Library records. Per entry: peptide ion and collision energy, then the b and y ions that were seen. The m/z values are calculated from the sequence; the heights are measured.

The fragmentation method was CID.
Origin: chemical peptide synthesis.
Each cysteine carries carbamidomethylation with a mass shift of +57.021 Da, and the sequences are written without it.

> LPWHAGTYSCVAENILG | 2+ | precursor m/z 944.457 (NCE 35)
302.207	1	y3+
397.223	1	b3+
416.250	1	y4+
534.282	1	b4+
545.293	1	y5+
587.261	1	b10++
605.319	2	b5+
616.330	2	y6+
636.795	1	b11++
662.341	2	b6+
672.314	1	b12++
715.398	1	y7+
736.835	6	b13++
746.348	2	y14++
763.389	3	b7+
793.856	48	b14++
839.388	1	y15++
850.398	100	b15++
875.429	1	y8+
887.914	4	y16++
906.941	58	b16++
926.452	16	b8+
962.461	1	y9+
1013.484	2	b9+
1125.525	1	y10+
1173.515	2	b10+
1226.572	1	y11+
1272.583	11	b11+
1283.594	1	y12+
1343.620	6	b12+
1354.631	1	y13+
1472.663	6	b13+
1491.690	1	y14+
1586.706	1	b14+
1699.790	1	b15+

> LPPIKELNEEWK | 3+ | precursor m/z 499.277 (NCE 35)
147.113	1	y1+
167.100	1	y2++
211.144	17	b2+
231.621	1	y3++
275.192	1	b5++
296.142	1	y4++
308.197	1	b3+
333.192	7	y2+
353.164	2	y5++
396.255	1	b7++
409.706	1	y6++
421.281	1	b4+
453.276	1	b8++
462.235	100	y3+
517.798	1	b9++
549.376	1	b5+
582.319	3	b10++
591.277	1	y4+
594.817	2	y9++
643.343	2	y10++
675.359	1	b11++
678.419	1	b6+
691.869	24	y11++
705.320	1	y5+
791.503	1	b7+
818.404	1	y6+
905.545	1	b8+
947.447	1	y7+
1034.588	1	b9+
1075.542	1	y8+
1163.631	1	b10+

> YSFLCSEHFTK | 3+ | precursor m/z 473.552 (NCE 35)
147.113	1	y1+
248.160	1	y2+
251.103	9	b2+
266.648	1	y4++
331.169	1	y5++
374.685	2	y6++
395.229	1	y3+
398.171	1	b3+
454.700	14	y7++
511.242	17	y8++
511.255	17	b4+
512.713	1	b8++
532.288	1	y4+
584.776	100	y9++
628.292	29	y10++
661.330	1	y5+
748.362	1	y6+
758.318	1	b6+
887.360	1	b7+
908.393	2	y7+
1021.477	1	y8+
1024.419	1	b8+